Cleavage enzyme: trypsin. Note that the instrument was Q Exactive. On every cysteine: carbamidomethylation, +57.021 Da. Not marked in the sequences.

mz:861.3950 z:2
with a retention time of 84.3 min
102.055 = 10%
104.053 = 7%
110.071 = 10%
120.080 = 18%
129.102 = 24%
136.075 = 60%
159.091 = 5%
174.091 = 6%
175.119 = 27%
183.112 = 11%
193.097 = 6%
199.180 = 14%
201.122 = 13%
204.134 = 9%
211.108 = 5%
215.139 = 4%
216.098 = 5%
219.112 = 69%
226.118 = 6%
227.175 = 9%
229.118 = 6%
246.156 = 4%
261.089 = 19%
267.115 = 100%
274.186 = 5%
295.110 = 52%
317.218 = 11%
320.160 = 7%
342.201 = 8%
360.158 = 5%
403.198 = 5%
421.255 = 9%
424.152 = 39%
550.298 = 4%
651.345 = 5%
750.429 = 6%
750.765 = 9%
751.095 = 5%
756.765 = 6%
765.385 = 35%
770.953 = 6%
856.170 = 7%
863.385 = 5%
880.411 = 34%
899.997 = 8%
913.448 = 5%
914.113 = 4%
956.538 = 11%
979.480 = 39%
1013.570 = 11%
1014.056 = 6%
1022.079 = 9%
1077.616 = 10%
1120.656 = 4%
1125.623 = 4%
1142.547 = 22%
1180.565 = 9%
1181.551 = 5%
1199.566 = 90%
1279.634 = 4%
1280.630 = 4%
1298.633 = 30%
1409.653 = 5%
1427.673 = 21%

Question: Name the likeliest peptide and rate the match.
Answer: YMEVGYVDNTEFVR
P(correct): 99%

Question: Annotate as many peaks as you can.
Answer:
| m/z | ion |
|---|---|
| 102.055 | imm. E |
| 104.053 | imm. M |
| 120.080 | imm. F |
| 136.075 | imm. Y |
| 175.119 | y1+ |
| 201.122 | internal EV-CO |
| 211.108 | internal EV-H2O |
| 216.098 | internal NT |
| 229.118 | internal EV |
| 261.089 | internal ME |
| 267.115 | a2+ |
| 274.186 | y2+ |
| 295.110 | b2+ |
| 320.160 | internal VGY |
| 360.158 | internal MEV |
| 421.255 | y3+ |
| 424.152 | b3+ |
| 550.298 | y4+ |
| 651.345 | y5+ |
| 765.385 | y6+ |
| 863.385 | y7-NH3+ |
| 880.411 | y7+ |
| 979.480 | y8+ |
| 1142.547 | y9+ |
| 1181.551 | y10-H2O+ |
| 1199.566 | y10+ |
| 1280.630 | y11-H2O+ |
| 1298.633 | y11+ |
| 1409.653 | y12-H2O+ |
| 1427.673 | y12+ |

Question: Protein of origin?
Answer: H-2 class I histocompatibility antigen, D-D alpha chain (H2-D1, P01900), residues 46 to 59 (shared; other genes: 4).

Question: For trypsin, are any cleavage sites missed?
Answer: None present.

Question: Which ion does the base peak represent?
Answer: The annotation at m/z 267.115 is a2+, which stands for the first 2 residues (YM), charge 1+, minus CO.

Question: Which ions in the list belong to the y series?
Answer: y1, y2, y3, y4, y5, y6, y7, y8, y9, y10, y11 and y12.